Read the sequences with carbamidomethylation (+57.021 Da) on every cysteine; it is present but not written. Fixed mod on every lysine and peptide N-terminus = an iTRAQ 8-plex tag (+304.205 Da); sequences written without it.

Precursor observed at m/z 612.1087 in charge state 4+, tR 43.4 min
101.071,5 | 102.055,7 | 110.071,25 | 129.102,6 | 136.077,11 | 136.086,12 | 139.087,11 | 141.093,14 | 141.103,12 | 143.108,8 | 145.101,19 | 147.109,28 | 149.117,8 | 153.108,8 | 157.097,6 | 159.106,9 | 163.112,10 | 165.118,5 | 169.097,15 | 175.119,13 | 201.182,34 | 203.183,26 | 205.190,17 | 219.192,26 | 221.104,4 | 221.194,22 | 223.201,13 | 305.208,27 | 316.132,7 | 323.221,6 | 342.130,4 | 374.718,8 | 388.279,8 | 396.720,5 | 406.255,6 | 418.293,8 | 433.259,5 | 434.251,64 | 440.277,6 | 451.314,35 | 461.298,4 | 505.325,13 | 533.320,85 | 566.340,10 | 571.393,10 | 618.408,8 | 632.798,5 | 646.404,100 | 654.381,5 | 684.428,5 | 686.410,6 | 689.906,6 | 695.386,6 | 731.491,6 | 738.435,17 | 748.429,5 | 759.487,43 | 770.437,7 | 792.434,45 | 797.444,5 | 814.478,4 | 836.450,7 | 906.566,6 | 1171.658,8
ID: EVLLFPAM[Oxidation]KPEDK (secure)
Mods: oxidation on M8
Elemental formula: C91[13C]21H185N24[15N]3O30S
Monoisotopic mass: 2444.4117 Da
Matched intensity: 54%
Backbone bonds with an ion: 9 of 12
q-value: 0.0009
Neutral mass: 2444.406 Da
Ion assignments:
* 102.055 = immonium E
* 141.103 = int. PA-CO
* 169.097 = int. PA
* 305.208 = intact tag
* 316.132 = int. PAM[Oxidation]
* 396.720 = y4(2+)
* 406.255 = a1
* 434.251 = b1
* 451.314 = y1
* 505.325 = a2
* 533.320 = b2
* 566.340 = y2
* 618.408 = a3
* 646.404 = b3
* 695.386 = y3
* 731.491 = a4
* 738.435 = y8-CH4SO(2+)
* 748.429 = int. PAM[Oxidation]K
* 759.487 = b4
* 770.437 = y8(2+)
* 792.434 = y4
* 906.566 = b5

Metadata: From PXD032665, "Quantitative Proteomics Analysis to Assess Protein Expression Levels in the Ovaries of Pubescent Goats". Organism: Capra hircus. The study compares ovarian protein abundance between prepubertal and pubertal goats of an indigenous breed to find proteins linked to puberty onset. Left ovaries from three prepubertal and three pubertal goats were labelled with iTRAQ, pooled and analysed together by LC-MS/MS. Experimental condition: strain: Anhui white goat; material: ovary; itraq mix: prepubertal and pubertal ovaries. Enzyme used for proteolysis: trypsin. The mass spectrometer was Q Exactive HF.